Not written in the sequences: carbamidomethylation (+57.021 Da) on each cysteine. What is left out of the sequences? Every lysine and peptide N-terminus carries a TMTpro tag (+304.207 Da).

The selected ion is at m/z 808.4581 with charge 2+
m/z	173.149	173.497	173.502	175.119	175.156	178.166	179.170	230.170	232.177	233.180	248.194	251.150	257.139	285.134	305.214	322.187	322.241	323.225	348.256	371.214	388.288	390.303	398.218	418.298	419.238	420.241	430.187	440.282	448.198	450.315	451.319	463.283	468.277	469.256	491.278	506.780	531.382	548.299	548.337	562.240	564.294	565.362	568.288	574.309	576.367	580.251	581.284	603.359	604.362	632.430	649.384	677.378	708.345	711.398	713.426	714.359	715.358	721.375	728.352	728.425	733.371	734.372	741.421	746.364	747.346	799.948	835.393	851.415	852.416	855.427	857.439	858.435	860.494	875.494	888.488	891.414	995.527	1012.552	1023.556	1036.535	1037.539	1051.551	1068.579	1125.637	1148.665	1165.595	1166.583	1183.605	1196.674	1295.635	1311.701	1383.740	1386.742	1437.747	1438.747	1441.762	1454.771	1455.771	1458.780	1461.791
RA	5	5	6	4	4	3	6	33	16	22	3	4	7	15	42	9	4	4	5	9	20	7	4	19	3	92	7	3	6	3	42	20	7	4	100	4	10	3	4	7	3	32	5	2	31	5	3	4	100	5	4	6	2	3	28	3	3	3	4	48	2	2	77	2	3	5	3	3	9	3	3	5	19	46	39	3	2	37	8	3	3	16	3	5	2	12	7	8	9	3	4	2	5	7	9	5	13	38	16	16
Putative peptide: DAIHFYNK
Confidence in the match: secure
Modifications: only the fixed ones; Theoretical neutral mass: 1614.9015 Da; Cleavages seen: 7 of 7; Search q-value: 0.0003; Protein match: Stress-induced-phosphoprotein 1 (Stip1, O35814); Organism: Rattus norvegicus; Observed mass: 1614.902 Da; Order taken from the database: none
Interpreted peaks: 451.319 [y1 +K] | 565.362 [y2 +N] | 728.425 [y3 +Y] | 875.494 [y4 +F] | 1012.552 [y5 +H] | 506.780 [y5^2+] | 1125.637 [y6 +I] | 1196.674 [y7 +A] | 420.241 [b1 +D] | 491.278 [b2 +A] | 604.362 [b3 +I] | 741.421 [b4 +H] | 371.214 [b4^2+] | 888.488 [b5 +F] | 1051.551 [b6 +Y] | 1165.595 [b7 +N] | 548.337 [y2-17] | 711.398 [y3-17] | 995.527 [y5-17] | 463.283 [a2] | 576.367 [a3] | 713.426 [a4] | 860.494 [a5] | 1023.556 [a6] | 799.948 [prec-17^2+] | 251.150 [int IH] | 257.139 [int HF-28] | 285.134 [int HF] | 322.187 [int AIH] | 398.218 [int IHF] | 448.198 [int HFY] | 469.256 [int AIHF] | 562.240 [int HFYN] | 305.214 [whole tag]

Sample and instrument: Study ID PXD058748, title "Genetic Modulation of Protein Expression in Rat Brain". The sample under study is from Rattus norvegicus. Recorded for this sample: material: whole brain. Enzymatic digestion was performed using trypsin. Instrument: Orbitrap Fusion (fragmentation by HCD).